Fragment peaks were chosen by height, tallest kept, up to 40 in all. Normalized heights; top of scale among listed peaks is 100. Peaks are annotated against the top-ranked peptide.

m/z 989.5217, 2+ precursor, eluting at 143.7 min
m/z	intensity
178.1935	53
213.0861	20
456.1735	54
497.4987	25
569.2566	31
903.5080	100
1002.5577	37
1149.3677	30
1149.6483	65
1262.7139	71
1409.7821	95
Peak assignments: 903.51 [y8], 1002.56 [y9], 1149.65 [y10], 1262.71 [y11], 1409.78 [y12], 213.09 [b2], 456.17 [b4], 569.26 [b5]
Putative peptide: PDENIFLFVPNLIGYAR
Probability correct: 0.90
Modified residues: none; Chemical formula: C94H140N22O25; Monoisotopic mass: 1977.0360 Da; Protein match: CDP-diacylglycerol--inositol 3-phosphatidyltransferase (CDIPT, O14735); Precursor neutral mass: 1977.029 Da

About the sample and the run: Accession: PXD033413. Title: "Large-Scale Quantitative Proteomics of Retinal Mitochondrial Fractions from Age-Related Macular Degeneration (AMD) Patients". Source organism: Homo sapiens. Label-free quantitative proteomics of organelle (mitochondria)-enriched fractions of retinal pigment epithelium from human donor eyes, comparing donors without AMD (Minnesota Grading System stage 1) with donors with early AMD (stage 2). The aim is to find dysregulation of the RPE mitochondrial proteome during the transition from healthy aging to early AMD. The proteins underwent trypsin digestion. The spectra were recorded on Orbitrap Fusion Lumos.